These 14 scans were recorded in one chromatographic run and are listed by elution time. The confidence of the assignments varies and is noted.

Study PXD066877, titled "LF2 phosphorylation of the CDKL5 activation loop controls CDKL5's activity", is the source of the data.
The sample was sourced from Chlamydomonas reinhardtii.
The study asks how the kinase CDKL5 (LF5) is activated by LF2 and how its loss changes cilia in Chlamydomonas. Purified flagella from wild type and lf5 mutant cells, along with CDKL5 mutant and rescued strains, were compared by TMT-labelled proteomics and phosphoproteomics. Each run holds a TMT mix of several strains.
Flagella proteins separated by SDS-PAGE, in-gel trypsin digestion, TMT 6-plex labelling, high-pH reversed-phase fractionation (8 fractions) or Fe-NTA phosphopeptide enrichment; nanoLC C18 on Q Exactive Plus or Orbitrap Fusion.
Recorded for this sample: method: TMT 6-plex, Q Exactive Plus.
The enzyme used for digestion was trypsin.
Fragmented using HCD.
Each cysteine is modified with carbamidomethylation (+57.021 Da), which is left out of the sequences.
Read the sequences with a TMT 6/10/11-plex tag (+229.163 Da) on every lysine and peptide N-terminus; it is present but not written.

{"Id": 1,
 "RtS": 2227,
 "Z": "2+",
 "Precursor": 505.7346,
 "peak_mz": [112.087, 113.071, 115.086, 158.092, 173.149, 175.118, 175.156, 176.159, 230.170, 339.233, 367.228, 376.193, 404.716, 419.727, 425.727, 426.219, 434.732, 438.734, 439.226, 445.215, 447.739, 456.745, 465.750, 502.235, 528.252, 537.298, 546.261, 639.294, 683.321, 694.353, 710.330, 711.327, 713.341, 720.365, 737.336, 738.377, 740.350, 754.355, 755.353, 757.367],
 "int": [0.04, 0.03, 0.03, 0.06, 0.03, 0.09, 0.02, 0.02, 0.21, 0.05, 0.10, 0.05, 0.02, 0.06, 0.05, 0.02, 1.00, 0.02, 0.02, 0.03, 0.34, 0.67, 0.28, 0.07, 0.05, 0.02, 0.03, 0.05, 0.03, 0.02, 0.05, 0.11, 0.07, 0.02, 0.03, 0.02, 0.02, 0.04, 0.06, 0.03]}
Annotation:
175.118  y1 +R
376.193  y4 +GSG
367.228  b1 +H
158.092  y1-17
445.215  y5-98
546.261  y6-98
537.298  b3-98
738.377  b6-98
339.233  a1
456.745  precursor-98^2
112.087  R-17 immonium
230.170  cleaved tag
Top hit: HTS[Phospho]GSGR
Conf.: 85%
Also possible: HT[Phospho]SGSGR (10%)
Elemental formula: C34[13C]4H65N13[15N]O16P | Protein: Flagellar associated protein (CHLRE_06g268650v5, A0A2K3DN67) | Position in protein: 303-309 | Order not fixed by the main ion series: T2-S3, G4-G6

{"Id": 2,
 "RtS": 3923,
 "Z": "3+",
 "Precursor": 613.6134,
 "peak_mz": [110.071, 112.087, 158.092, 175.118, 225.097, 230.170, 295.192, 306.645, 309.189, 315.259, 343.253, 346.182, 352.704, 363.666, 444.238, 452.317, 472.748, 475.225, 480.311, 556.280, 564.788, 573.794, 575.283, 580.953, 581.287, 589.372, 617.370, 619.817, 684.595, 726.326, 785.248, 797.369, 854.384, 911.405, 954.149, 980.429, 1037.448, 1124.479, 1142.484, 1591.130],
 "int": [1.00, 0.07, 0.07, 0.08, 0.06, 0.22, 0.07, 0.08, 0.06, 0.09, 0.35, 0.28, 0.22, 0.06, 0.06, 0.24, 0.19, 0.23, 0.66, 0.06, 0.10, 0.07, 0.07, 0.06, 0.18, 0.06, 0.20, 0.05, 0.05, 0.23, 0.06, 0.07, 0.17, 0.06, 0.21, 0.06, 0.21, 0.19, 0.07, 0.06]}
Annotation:
175.118  y1 +R
346.182  y4 +GGG
475.225  y5 +E
306.645  y6^2 +H
726.326  y8 +GG
363.666  y8^2
797.369  y9 +A
854.384  y10 +G
911.405  y11 +G
343.253  b1 +L
480.311  b2 +H
617.370  b3 +H
309.189  b3^2
352.704  b4^2 +S
158.092  y1-17
980.429  y12-98
1037.448  y13-98
1124.479  y14-98
444.238  b7-98^2
472.748  b8-98^2
315.259  a1
452.317  a2
589.372  a3
580.953  precursor-98^3
225.097  int HS
110.071  H immonium
112.087  R-17 immonium
230.170  cleaved tag
Top hit: LHHSGS[Phospho]GGAGGHEGGGR
Conf.: 99%
Also possible: none found
Elemental formula: C68[13C]4H113N27[15N]O27P | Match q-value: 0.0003 | Protein: Uncharacterized protein (CHLRE_04g216000v5, A0A2K3DTQ6) | Position in protein: 405-421 | Order not fixed by the main ion series: G5-S6

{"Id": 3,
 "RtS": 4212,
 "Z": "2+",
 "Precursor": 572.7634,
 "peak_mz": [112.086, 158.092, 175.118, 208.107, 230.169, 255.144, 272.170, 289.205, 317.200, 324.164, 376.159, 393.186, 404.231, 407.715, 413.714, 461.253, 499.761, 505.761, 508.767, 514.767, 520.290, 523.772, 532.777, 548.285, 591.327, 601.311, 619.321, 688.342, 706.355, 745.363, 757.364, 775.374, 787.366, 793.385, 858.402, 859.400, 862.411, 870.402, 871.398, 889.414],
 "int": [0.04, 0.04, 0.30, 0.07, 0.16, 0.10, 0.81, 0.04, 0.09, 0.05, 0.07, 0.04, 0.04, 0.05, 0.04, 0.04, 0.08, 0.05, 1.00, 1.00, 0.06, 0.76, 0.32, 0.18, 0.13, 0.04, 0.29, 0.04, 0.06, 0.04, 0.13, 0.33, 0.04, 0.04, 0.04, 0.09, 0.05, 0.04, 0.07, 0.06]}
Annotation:
175.118  y1 +R
272.170  y2 +P
317.200  b1 +S
404.231  b2 +S
461.253  b3 +G
548.285  b4 +S
619.321  b5 +A
706.355  b6 +S
158.092  y1-17
255.144  y2-17
601.311  b5-18
688.342  b6-18
775.374  b7-98
289.205  a1
520.290  a4
591.327  a5
523.772  precursor-98^2
112.086  R-17 immonium
230.169  cleaved tag
Top hit: SSGSASS[Phospho]PR
Conf.: 99%
Also possible: none found
Elemental formula: C39[13C]4H75N13[15N]O20P | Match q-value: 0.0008 | Protein: Uncharacterized protein (CHLRE_16g669750v5, A0A2K3CUA6) | Position in protein: 353-361 | Order not fixed by the main ion series: none

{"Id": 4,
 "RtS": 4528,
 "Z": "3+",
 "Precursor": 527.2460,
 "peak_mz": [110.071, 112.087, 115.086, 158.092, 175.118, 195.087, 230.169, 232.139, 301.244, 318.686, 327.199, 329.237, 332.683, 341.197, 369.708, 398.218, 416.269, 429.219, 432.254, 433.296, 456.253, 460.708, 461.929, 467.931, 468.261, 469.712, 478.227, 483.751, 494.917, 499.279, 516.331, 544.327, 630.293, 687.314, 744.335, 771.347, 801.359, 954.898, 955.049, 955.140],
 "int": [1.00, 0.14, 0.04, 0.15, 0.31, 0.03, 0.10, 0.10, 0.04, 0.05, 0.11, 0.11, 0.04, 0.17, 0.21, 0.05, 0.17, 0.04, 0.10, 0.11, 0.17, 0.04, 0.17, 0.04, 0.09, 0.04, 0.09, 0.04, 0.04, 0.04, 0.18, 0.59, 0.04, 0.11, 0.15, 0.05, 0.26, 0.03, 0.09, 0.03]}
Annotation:
175.118  y1 +R
232.139  y2 +G
329.237  b1 +V
416.269  b2 +S
544.327  b3 +Q
341.197  b4^2 +H
369.708  b5^2 +G
398.218  b6^2 +G
483.751  b9^2 +GGG
158.092  y1-17
429.219  y5-98
630.293  y8-98
687.314  y9-98
744.335  y10-98
801.359  y11-98
469.712  y12-98^2
332.683  b4-17^2
301.244  a1
516.331  a3
195.087  int HG
110.071  H immonium
112.087  R-17 immonium
230.169  cleaved tag
Top hit: VSQHGGGGGSAGS[Phospho]GR
Conf.: 80%
Also possible: VSQHGGGGGS[Phospho]AGSGR (15%)
Protein: Uncharacterized protein (CHLRE_15g636600v5, A0A2K3CWI5) | Position in protein: 559-573

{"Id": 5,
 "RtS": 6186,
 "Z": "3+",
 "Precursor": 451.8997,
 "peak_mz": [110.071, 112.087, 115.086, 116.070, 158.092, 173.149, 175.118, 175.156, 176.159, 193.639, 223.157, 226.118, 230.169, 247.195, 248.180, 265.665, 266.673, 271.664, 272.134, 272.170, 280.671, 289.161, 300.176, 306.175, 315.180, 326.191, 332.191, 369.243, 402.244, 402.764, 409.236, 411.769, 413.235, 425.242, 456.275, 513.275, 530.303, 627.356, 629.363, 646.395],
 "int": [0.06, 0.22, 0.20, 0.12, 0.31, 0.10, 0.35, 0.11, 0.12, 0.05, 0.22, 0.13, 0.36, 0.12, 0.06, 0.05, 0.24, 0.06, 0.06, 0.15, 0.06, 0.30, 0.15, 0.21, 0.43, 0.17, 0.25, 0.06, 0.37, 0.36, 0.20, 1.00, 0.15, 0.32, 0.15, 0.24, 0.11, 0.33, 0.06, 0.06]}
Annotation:
175.118  y1 +R
289.161  y3 +GG
402.244  y4 +L
530.303  y5 +Q
627.356  y6 +P
193.639  b1^2 +R
280.671  b3^2 +SS
158.092  y1-17
272.134  y3-17
513.275  y5-17
456.275  b2-17
271.664  b3-18^2
315.180  b4-98^2
112.087  R-17 immonium
230.169  cleaved tag
Top hit: RSSS[Phospho]PQLGGR
Conf.: 70%
Also possible: RSS[Phospho]SPQLGGR (25%); RS[Phospho]SSPQLGGR (5%)
Protein: Cilia- and flagella-associated protein 74 (CFAP74, D4P3R7) | Position in protein: 1301-1310

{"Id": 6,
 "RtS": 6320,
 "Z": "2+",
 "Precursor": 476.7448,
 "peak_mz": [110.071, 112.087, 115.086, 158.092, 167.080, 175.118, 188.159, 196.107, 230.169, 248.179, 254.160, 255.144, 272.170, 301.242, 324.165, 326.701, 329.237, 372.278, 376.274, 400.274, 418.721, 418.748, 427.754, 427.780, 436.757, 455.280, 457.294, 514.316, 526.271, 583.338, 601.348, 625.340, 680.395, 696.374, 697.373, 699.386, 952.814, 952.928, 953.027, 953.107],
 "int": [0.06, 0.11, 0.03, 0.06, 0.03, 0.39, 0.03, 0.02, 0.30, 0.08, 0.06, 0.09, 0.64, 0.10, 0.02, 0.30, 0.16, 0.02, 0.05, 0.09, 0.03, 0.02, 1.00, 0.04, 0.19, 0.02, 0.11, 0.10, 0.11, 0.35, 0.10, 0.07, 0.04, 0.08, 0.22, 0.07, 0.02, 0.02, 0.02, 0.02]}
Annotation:
175.118  y1 +R
272.170  y2 +P
329.237  b1 +V
400.274  b2 +A
457.294  b3 +G
514.316  b4 +G
158.092  y1-17
254.160  y2-18
255.144  y2-17
526.271  y6-98
583.338  b5-98
680.395  b6-98
301.242  a1
372.278  a2
427.754  precursor-98^2
112.087  R-17 immonium
230.169  cleaved tag
Top hit: VAGGS[Phospho]PR
Conf.: 90%
Also possible: none found
Elemental formula: C34[13C]4H67N11[15N]O14P | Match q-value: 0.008 | Order not fixed by the main ion series: none

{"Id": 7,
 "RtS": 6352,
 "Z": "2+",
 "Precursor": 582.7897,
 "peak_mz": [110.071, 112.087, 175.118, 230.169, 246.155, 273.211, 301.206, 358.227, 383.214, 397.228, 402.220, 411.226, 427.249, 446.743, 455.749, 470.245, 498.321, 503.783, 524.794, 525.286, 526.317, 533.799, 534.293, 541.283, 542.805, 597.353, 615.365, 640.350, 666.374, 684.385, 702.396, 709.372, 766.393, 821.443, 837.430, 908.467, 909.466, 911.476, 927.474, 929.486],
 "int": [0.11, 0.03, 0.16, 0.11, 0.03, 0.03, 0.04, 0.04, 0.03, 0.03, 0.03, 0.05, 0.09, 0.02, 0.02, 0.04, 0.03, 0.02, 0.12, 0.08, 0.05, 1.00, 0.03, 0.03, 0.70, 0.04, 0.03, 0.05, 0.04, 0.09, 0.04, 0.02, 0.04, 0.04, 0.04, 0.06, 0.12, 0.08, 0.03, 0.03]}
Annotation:
175.118  y1 +R
246.155  y2 +A
383.214  y3 +H
470.245  y4 +S
541.283  y5 +A
640.350  y6 +V
301.206  b1 +A
358.227  b2 +G
709.372  y7-98
766.393  y8-98
427.249  b3-98
526.317  b4-98
597.353  b5-98
684.385  b6-98
821.443  b7-98
411.226  b7-98^2
446.743  b8-98^2
273.211  a1
533.799  precursor-98^2
110.071  H immonium
112.087  R-17 immonium
230.169  cleaved tag
Top hit: AGS[Phospho]VASHAR
Conf.: 99%
Also possible: none found
Elemental formula: C42[13C]4H79N15[15N]O17P | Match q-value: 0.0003 | Protein: Uncharacterized protein (CHLRE_11g468850v5, A0A2K3D882) | Position in protein: 93-101 | Order not fixed by the main ion series: none

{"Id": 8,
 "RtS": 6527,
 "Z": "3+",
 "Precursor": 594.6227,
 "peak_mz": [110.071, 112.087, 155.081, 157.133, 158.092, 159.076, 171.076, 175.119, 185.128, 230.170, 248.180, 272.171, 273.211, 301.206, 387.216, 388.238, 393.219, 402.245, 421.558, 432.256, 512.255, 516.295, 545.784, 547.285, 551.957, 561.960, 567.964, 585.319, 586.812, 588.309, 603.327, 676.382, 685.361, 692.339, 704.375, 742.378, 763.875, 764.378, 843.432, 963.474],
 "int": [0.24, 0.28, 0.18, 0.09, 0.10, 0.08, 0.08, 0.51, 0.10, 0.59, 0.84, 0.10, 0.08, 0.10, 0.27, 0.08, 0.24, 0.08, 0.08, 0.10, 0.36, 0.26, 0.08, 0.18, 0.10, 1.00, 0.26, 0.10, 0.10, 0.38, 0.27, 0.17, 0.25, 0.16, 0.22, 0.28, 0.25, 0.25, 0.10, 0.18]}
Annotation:
175.119  y1 +R
301.206  b1 +A
388.238  b2 +S
516.295  b4 +AG
603.327  b5 +S
704.375  b6 +T
586.812  b11^2
158.092  y1-17
512.255  y6-98
692.339  y16-98^2
585.319  b5-18
273.211  a1
676.382  a6
561.960  precursor-98^3
112.087  R-17 immonium
230.170  cleaved tag
Top hit: ASAGSTPTGGRPGS[Phospho]GGR
Conf.: 90%
Also possible: none found
Elemental formula: C65[13C]4H118N24[15N]O28P | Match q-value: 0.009 | Protein: Uncharacterized protein (CHLRE_03g170900v5, A0A2K3DX21) | Position in protein: 352-368 | Order not fixed by the main ion series: A3-G4, P7-R11, P12-G16

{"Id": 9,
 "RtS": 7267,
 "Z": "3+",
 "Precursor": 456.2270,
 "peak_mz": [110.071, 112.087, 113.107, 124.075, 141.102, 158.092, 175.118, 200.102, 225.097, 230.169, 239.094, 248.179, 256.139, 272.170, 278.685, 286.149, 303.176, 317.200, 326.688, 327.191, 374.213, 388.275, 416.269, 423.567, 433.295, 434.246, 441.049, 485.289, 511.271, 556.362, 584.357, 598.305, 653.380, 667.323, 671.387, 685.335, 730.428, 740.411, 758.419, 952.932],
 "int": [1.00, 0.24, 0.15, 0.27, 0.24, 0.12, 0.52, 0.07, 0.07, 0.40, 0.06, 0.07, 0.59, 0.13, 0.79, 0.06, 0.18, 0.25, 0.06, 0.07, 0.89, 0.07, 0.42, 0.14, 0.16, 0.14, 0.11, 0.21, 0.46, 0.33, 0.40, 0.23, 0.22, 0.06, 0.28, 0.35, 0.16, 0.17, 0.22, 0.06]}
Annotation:
175.118  y1 +R
303.176  y2 +Q
374.213  y3 +A
511.271  y4 +H
256.139  y4^2
598.305  y5 +S
685.335  y6 +S
317.200  b1 +S
416.269  b2 +V
158.092  y1-17
286.149  y2-17
667.323  y6-18
485.289  b3-98
584.357  b4-98
671.387  b5-98
758.419  b6-98
388.275  a2
423.567  precursor-98^3
200.102  int AQ
225.097  int SH
110.071  H immonium
112.087  R-17 immonium
230.169  cleaved tag
Top hit: SVS[Phospho]VSSHAQR
Conf.: 98%
Also possible: none found
Elemental formula: C50[13C]4H93N17[15N]O21P | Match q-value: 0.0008 | Protein: Uncharacterized protein (CHLRE_07g354850v5, A0A2K3DLM1) | Position in protein: 12-21 | Order not fixed by the main ion series: S3-V4

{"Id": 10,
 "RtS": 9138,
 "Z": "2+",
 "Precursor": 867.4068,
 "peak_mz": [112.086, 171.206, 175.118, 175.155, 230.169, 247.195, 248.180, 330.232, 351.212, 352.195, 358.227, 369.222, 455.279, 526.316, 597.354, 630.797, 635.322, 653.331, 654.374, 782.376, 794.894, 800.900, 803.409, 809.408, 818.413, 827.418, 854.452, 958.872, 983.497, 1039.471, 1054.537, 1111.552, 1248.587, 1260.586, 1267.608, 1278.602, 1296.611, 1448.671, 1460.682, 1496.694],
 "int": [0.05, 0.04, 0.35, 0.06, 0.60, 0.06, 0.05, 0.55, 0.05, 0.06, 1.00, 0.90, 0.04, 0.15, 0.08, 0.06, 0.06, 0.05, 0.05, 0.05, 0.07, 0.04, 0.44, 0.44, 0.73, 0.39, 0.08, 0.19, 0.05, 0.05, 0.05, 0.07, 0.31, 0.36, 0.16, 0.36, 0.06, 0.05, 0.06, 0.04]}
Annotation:
175.118  y1 +R
369.222  y3 +PP
358.227  b1 +Q
455.279  b2 +P
526.316  b3 +A
597.354  b4 +A
654.374  b5 +G
854.452  b7 +AE
983.497  b8 +E
1054.537  b9 +A
1111.552  b10 +G
351.212  y3-18
352.195  y3-17
653.331  y7-98
782.376  y8-98
1039.471  y11-98
1278.602  y14-98
1267.608  b12-98
330.232  a1
818.413  precursor-98^2
112.086  R-17 immonium
230.169  cleaved tag
Top hit: QPAAGAEEAGSS[Phospho]PPR
Conf.: 95%
Also possible: QPAAGAEEAGS[Phospho]SPPR (5%)
Elemental formula: C66[13C]4H114N20[15N]O28P | Protein: Flagellar associated protein (CHLRE_12g497450v5, A0A2K3D3H6) | Position in protein: 485-499 | Order not fixed by the main ion series: A6-E7, S11-S12

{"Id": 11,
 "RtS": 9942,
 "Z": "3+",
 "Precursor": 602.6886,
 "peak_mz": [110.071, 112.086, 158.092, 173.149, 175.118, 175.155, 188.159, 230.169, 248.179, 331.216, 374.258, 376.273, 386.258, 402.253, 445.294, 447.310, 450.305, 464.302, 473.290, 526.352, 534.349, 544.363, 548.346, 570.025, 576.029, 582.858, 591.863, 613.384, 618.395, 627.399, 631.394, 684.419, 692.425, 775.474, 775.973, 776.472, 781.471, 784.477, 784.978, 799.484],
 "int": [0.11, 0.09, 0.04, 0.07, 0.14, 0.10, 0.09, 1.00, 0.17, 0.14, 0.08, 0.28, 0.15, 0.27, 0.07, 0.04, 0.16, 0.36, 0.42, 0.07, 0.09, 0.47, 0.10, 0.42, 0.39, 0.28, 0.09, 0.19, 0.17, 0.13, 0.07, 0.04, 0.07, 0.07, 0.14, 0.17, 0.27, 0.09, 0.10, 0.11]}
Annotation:
376.273  y1 +K
447.310  y2 +A
544.363  y3 +P
331.216  b1 +T
402.253  b2 +A
473.290  b3 +A
464.302  b5^2 +PK
548.346  b7^2 +PA
526.352  y3-18
613.384  y4-98
684.419  y5-98
781.471  y6-98
618.395  y8-98^2
582.858  b8-98^2
374.258  a2
445.294  a3
570.025  precursor-98^3
230.169  cleaved tag
Top hit: TAAPKPAS[Phospho]PAK
Conf.: 99%
Also possible: none found
Elemental formula: C70[13C]12H140N16[15N]3O23P | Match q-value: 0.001 | Order not fixed by the main ion series: P4-K5, P6-A7

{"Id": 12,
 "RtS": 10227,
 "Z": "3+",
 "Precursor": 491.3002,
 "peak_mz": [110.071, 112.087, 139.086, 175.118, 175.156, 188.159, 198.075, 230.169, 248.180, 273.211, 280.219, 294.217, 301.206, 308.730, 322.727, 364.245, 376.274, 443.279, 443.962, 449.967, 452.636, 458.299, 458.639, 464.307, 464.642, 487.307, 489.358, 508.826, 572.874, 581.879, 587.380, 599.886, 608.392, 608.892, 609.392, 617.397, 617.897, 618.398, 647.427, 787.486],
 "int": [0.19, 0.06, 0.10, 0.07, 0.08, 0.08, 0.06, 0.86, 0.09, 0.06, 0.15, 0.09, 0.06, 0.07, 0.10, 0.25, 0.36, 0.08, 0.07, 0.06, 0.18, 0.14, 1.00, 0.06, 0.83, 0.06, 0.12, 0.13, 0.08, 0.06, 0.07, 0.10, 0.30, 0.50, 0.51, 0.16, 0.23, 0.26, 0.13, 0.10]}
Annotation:
376.274  y1 +K
489.358  y2 +L
647.427  y4 +GT
294.217  b1^2 +K
322.727  b2^2 +G
787.486  y6-98
364.245  b3-98^2
443.279  b5-98^2
458.639  precursor-98^3
230.169  cleaved tag
Top hit: KGT[Phospho]GTLK
Conf.: 60%
Also possible: something else (40%)

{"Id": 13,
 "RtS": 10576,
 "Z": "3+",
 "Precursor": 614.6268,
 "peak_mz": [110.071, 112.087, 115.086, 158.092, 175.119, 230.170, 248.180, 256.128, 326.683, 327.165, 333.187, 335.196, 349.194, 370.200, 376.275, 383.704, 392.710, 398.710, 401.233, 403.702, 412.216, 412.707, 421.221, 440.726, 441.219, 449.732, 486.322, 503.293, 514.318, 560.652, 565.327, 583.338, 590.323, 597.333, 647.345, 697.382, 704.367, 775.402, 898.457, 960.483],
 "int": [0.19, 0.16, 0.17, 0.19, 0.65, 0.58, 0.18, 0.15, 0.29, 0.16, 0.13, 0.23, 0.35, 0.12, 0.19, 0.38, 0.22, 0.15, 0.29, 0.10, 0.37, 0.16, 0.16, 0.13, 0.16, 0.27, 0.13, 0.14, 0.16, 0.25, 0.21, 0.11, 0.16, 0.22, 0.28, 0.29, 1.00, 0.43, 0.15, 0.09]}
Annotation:
175.119  y1 +R
333.187  y3 +AS
503.293  y5 +GL
590.323  y6 +S
647.345  y7 +G
704.367  y8 +G
775.402  y9 +A
960.483  y12 +GGA
401.233  b2 +GN
514.318  b3 +I
158.092  y1-17
583.338  b4-98
697.382  b5-98
898.457  b8-98
486.322  a3
112.087  R-17 immonium
230.170  cleaved tag
Top hit: GNIS[Phospho]NSGGAAGGSGLASR
Conf.: 95%
Also possible: GNISNS[Phospho]GGAAGGSGLASR (5%)
Elemental formula: C67[13C]4H122N24[15N]O30P | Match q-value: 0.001 | Protein: Ion transport domain-containing protein (CHLRE_10g444850v5, A0A2K3DAR0) | Position in protein: 3808-3825 | Order not fixed by the main ion series: G1-N2, S4-S6, G7-A9, G14-L15, A16-S17

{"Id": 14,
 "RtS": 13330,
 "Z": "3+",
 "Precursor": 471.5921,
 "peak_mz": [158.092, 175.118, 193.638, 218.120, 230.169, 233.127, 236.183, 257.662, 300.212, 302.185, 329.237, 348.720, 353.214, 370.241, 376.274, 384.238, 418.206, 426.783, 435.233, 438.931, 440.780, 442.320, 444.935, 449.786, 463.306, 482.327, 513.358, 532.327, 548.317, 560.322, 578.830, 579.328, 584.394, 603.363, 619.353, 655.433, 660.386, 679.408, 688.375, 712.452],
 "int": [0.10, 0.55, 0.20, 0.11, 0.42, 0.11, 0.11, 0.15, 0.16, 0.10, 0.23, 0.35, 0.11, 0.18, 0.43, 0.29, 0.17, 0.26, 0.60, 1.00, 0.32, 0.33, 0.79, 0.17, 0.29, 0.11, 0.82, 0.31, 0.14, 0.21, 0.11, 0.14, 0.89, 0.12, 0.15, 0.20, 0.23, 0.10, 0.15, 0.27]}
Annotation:
175.118  y1 +R
435.233  y3 +PY
218.120  y3^2
548.317  y4 +L
619.353  y5 +A
193.638  b1^2 +R
158.092  y1-17
418.206  y3-17
688.375  y6-98
482.327  b2-17
348.720  b4-98^2
384.238  b5-98^2
440.780  b6-98^2
438.931  precursor-98^3
230.169  cleaved tag
Top hit: RIQS[Phospho]ALPYR
Conf.: 90%
Also possible: none found
Elemental formula: C57[13C]4H103N17[15N]O18P | Protein: Uncharacterized protein (CHLRE_09g389150v5, A0A2K3DDM6) | Position in protein: 57-65 | Order not fixed by the main ion series: I2-S4, P7-Y8